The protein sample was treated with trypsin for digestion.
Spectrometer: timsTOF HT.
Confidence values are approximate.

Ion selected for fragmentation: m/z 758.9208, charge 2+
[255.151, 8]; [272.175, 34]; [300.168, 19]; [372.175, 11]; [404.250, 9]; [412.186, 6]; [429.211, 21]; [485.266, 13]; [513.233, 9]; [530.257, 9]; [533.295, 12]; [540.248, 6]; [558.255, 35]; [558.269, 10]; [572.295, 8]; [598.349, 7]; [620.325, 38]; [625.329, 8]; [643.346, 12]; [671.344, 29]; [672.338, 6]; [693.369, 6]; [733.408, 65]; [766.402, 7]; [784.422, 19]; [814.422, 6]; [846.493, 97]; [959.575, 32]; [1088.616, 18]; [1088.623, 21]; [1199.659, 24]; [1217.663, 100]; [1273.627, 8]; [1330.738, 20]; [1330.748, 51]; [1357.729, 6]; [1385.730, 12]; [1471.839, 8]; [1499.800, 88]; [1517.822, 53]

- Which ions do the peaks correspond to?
  272.18 [a2] | 300.17 [b2] | 372.18 [internal LEE] | 404.25 [y3] | 429.21 [b3] | 530.26 [a4] | 533.30 [y4] | 540.25 [b4-H2O] | 558.26 [b4] | 620.33 [y5] | 643.35 [a5] | 671.34 [b5] | 733.41 [y6] | 766.40 [b6-H2O] | 784.42 [b6] | 846.49 [y7] | 959.58 [y8] | 1088.62 [y9] | 1199.66 [y10-H2O] | 1217.66 [y10] | 1330.75 [y11]

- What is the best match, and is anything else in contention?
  {"WLEEIILSEEKK": "almost certain, 99%"}

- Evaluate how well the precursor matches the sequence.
  The m/z calculates to 758.9165, so the error is +5.7 ppm.

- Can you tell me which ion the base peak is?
  The peak at m/z 1217.663 belongs to y10, i.e. the last 10 residues (EEIILSEEKK), charge 1+.

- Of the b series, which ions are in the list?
  b2, b3, b4, b5 and b6.